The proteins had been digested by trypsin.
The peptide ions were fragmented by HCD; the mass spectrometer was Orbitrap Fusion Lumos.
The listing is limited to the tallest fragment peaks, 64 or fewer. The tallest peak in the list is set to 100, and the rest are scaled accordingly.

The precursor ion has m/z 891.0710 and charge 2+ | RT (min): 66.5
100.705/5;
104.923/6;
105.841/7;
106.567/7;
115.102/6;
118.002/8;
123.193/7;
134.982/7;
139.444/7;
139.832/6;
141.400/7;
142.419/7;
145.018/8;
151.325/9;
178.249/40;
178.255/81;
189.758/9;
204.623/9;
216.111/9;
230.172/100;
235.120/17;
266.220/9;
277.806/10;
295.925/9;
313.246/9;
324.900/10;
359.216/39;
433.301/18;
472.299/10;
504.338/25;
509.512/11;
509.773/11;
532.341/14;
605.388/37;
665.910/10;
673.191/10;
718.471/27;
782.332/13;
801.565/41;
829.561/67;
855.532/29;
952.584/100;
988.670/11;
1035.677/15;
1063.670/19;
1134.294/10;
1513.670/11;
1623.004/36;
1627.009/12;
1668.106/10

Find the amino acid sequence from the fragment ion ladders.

The precursor m/z of 891.0710 at charge 2+ translates to a neutral mass of 1780.127 Da.

y ladder as read from the C-terminus, with water plus a proton (19.018) as the base:
y2 433.301: +414.283 = perhaps G + K(+229.16) (order unknown)
y3 504.338: +71.037 = A
y4 605.388: +101.050 = T
y5 718.471: +113.083 = L/I
y6 855.532: +137.061 = H
y7 952.584: +97.052 = P
What remains between the final y ion and the whole peptide (MH+)? 828.55 = a gap of unknown composition

b-ion series, N-terminus onward, starting at 1.007 (a proton):
b1 359.216: +358.209 = E with the terminal +229.16
b2 472.299: +113.083 = L/I
b3 829.561: +357.262 = K(+229.16)
b5 1063.670: +234.109 = perhaps A + Y, or F + S, or H + P (order unknown)

Together the steps give [TMT6plex]-ELK[TMT6plex]PHLTA<414.283>, with each open stretch written as its mass. Read L as L or I.

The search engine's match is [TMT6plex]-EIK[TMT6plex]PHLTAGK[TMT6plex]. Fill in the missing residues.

Gap 414.283 -> GK[TMT6plex] (414.279)
The peptide's calculated mass is 1780.118 Da.

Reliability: very high
Fragment matches: y2 433.301, y3 504.338, y4 605.388, y5 718.471, y6 855.532, y7 952.584, b1 359.216, b2 472.299, b3 829.561, b5 1063.670, b5++ 532.341, a3 801.565, a5 1035.677, internal PH 235.120, tag ion 230.172